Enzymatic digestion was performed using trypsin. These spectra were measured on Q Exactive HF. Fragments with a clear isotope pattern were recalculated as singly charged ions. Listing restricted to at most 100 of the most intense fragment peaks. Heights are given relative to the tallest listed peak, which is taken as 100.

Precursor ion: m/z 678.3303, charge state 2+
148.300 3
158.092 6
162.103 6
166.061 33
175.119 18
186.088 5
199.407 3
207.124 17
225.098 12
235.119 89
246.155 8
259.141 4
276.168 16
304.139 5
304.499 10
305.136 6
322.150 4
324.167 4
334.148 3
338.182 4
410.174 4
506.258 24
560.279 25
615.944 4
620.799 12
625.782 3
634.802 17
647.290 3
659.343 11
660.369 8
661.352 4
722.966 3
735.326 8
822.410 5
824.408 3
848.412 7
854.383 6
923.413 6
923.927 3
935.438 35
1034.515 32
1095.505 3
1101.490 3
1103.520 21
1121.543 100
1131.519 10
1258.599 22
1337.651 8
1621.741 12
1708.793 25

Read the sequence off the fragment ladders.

Neutral precursor mass: 1354.646 Da, from m/z 678.3303 at charge 2+.

y series | from C-terminus | start H2O + H+ (19.018):
y1 175.119: +156.101 = R
y2 276.168: +101.049 = T
y4 506.258: +230.090 = a gap that may be E + T, or M + V (this step gives no order)
y6 735.326: +229.068 = a gap that may be D + N (this step gives no order)
y7 848.412: +113.086 = L/I
y8 935.438: +87.026 = S
y9 1034.515: +99.077 = V
y10 1121.543: +87.028 = S
y11 1258.599: +137.056 = H
Between the last y ion and the whole peptide (MH+): 97.05 = P

b series read N-terminus first; origin at a proton (1.007):
b2 235.119: +234.112 = a gap that may be A + Y, or F + S, or H + P (this step gives no order)
b3 322.150: +87.031 = S

The steps fix PHSVSL[229.068 Da][230.090 Da]TR, where a mass stands for residues that they leave open. L is written for L/I.

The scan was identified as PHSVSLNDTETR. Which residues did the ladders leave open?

229.068 = ND (calculated 229.070)
230.090 = TE (calculated 230.090)
Whole peptide: calculated 1354.648 Da, measured 1354.646.

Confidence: 0.99
Fragment ions: 1121.543 y10, 235.119 b2, 935.438 y8, 1034.515 y9, 506.258 y4, 1258.599 y11, 1103.520 y10-H2O, 175.119 y1, 207.124 a2, 276.168 y2, 225.098 internal HS, 620.799 y11-H2O^2+, 735.326 y6, 848.412 y7, 158.092 y1-NH3, 304.139 b3-H2O, 322.150 b3, 259.141 y2-NH3, 324.167 internal HSV